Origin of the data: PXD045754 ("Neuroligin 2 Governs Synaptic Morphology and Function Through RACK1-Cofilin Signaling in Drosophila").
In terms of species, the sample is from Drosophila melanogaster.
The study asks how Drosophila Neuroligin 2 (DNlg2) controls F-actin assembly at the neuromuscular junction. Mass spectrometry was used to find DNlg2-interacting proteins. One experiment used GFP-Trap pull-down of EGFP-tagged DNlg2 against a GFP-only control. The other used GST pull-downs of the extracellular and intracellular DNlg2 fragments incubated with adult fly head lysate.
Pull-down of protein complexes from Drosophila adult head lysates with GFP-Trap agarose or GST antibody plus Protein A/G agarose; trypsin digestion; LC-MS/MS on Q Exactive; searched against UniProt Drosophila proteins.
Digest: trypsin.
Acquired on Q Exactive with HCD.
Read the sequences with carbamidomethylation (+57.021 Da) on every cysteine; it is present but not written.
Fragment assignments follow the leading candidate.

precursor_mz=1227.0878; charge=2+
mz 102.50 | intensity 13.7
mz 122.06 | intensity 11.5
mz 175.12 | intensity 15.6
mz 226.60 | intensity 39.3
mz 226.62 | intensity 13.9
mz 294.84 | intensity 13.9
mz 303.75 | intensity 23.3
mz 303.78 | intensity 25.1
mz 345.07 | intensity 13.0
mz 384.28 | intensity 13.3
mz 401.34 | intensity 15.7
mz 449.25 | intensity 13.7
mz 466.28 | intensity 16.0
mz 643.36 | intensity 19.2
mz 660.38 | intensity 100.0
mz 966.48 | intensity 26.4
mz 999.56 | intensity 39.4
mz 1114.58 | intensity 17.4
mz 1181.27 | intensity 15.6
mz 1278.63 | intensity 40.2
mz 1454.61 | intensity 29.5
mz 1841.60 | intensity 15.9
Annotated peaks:
- y1+, 175.12
- y4+, 466.28
- y6+, 660.38
- y9+, 999.56
- y10+, 1114.58
- b14+, 1454.61
- y4-NH3+, 449.25
- y6-NH3+, 643.36
Rank 1: AAAGHDSEITRDDDIPEPPPPPR
Confidence: about even, 60%
Could also be: something unlisted, about even, 40%
Precursor neutral mass: 2452.161 Da